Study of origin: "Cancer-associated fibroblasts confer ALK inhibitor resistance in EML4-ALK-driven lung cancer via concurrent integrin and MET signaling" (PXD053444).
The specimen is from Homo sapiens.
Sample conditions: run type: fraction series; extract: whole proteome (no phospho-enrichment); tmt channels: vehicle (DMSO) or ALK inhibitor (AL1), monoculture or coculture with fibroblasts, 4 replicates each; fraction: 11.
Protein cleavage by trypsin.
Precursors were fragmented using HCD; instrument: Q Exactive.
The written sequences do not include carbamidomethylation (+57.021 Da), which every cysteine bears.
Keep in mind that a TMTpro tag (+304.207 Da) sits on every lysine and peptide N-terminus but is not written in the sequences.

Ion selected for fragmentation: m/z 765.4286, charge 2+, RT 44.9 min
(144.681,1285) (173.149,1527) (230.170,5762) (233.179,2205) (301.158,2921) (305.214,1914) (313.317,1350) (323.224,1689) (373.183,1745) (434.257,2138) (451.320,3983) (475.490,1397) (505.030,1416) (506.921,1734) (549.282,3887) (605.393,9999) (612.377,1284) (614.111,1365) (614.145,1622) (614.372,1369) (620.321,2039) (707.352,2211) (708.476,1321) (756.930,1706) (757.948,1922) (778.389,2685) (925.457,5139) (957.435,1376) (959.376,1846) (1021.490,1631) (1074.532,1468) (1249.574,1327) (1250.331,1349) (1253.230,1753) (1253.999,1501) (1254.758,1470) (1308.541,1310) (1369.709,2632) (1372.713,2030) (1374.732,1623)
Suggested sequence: EDASAFPGK, 99%
Protein: FHF complex subunit HOOK interacting protein 2A (FHIP2A, Q5W0V3)
Organism: Homo sapiens
Precursor neutral mass: 1528.843 Da
Residues the ladder does not order: P7-G8
Interpreted peaks:
(144.681,1285)(unknown) (173.149,1527)(unknown) (230.170,5762)(unknown) (233.179,2205)(unknown) (301.158,2921)(unknown) (305.214,1914)(cleaved tag) (313.317,1350)(unknown) (323.224,1689)(unknown) (373.183,1745)(unknown) (434.257,2138)(b1) (451.320,3983)(y1) (475.490,1397)(unknown) (505.030,1416)(unknown) (506.921,1734)(unknown) (549.282,3887)(b2) (605.393,9999)(y3) (612.377,1284)(unknown) (614.111,1365)(unknown) (614.145,1622)(unknown) (614.372,1369)(unknown) (620.321,2039)(b3) (707.352,2211)(b4) (708.476,1321)(unknown) (756.930,1706)(unknown) (757.948,1922)(unknown) (778.389,2685)(b5) (925.457,5139)(b6) (957.435,1376)(unknown) (959.376,1846)(unknown) (1021.490,1631)(unknown) (1074.532,1468)(unknown) (1249.574,1327)(unknown) (1250.331,1349)(unknown) (1253.230,1753)(unknown) (1253.999,1501)(unknown) (1254.758,1470)(unknown) (1308.541,1310)(unknown) (1369.709,2632)(unknown) (1372.713,2030)(unknown) (1374.732,1623)(unknown)